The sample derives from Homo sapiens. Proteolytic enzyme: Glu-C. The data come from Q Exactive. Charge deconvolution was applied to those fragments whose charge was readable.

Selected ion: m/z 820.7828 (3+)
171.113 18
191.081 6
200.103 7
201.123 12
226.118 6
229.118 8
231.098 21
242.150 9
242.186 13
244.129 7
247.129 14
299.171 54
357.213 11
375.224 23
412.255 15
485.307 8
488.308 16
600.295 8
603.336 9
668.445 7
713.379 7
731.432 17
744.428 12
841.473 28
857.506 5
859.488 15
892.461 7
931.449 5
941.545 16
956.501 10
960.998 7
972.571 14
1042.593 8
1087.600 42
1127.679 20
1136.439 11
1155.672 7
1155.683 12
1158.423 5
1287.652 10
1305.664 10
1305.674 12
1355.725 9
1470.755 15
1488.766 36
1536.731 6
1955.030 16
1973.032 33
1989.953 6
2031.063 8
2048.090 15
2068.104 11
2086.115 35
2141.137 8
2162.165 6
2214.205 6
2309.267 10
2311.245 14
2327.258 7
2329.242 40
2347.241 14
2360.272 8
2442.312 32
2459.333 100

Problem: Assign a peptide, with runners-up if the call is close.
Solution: VAQLKKSADTLW[Dioxidation]DIQKDLKDL
Posterior probability: 90%

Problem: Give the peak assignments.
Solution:
b2+ 171.11
AQ internal 200.10
y2-H2O+ 229.12
QL internal 242.15
LK internal 242.19
KD internal 244.13
y2+ 247.13
b3+ 299.17
y3-H2O+ 357.21
y3+ 375.22
b4+ 412.26
KDLK internal 485.31
y4+ 488.31
y5+ 603.34
b6+ 668.45
y6+ 731.43
y7-H2O+ 841.47
y7+ 859.49
b9+ 941.55
y16++ 961.00
y8+ 972.57
b10+ 1042.59
y9+ 1087.60
a11+ 1127.68
b11+ 1155.67
y10-H2O+ 1287.65
y10+ 1305.66
b12-H2O+ 1355.73
b13-H2O+ 1470.76
b13+ 1488.77
b17-H2O+ 1955.03
b17+ 1973.03
y17-H2O+ 2031.06
b18-H2O+ 2068.10
b18+ 2086.12
y18+ 2162.17
b19+ 2214.21
b20-H2O+ 2311.25
b20+ 2329.24

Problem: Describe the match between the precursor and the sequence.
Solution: The theoretical m/z is 820.7830, which gives an error of -0.2 ppm.

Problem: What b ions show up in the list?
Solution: b2, b3, b4, b6, b9, b10, b11, b13, b17, b18, b19 and b20.

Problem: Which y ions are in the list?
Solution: y2, y3, y4, y5, y6, y7, y8, y9, y10, y16 and y18.